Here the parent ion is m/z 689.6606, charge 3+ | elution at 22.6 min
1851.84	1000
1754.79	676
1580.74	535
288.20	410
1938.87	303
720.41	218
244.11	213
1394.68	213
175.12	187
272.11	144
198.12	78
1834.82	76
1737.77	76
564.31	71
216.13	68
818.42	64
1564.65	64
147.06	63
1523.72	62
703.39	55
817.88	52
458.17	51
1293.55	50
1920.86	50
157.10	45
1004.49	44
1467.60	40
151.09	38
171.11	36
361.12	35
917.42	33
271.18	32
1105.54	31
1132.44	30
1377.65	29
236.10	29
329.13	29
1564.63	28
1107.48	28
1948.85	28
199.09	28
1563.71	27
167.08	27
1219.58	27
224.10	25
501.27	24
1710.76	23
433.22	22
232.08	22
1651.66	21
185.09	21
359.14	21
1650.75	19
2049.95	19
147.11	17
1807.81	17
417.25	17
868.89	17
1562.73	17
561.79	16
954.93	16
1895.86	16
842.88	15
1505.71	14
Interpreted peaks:
mz,ion
175.12,y1 +R
288.20,y2 +L
417.25,y3 +E
564.31,y4 +F
720.41,y5 +R
561.79,y8^2+ +TWD
1394.68,y11 +GTN
1523.72,y12 +E
1580.74,y13 +G
1754.79,y14 +C(pam)
1851.84,y15 +P
1938.87,y16 +S
216.13,b2 +KS
157.10,b3^2+ +P
271.18,y2-NH3
703.39,y5-NH3
818.42,y6-NH3
1004.49,y7-NH3
1105.54,y8-NH3
1219.58,y9-NH3
1377.65,y11-NH3
1505.71,y12-H2O
1562.73,y13-H2O
1563.71,y13-NH3
1737.77,y14-NH3
868.89,y14-H2O^2+
1834.82,y15-NH3
917.42,y15-H2O^2+
1920.86,y16-H2O
198.12,b2-H2O
167.08,internal SP-H2O
185.09,internal SP
232.08,internal C(pam)G
244.11,internal PC(pam)-CO
272.11,internal PC(pam)
329.13,internal PC(pam)G
359.14,internal SPC(pam)
361.12,internal C(pam)GE
433.22,internal RFE
458.17,internal PC(pam)GE
Best hit: KSPC(pam)GEGTNTWDRFELR (confidence 90%)
PTMs: propionamide on C4; Monoisotopic mass: 2065.9640 Da; Precursor error: -1.9 ppm; Backbone bonds with an ion: 12 of 16; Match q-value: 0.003; Species: Plasmodium falciparum; Order not shown by the fragments: G7-N9, T10-D12

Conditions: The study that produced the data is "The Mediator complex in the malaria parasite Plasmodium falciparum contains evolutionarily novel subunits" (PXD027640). Source organism: Plasmodium falciparum 3D7. Recorded for this sample: strain: 3D7; genotype: PfMed31 HA-tagged; treatment: bait: PfMed31-HA. The peptides come from proteins digested with trypsin. Run on Q Exactive.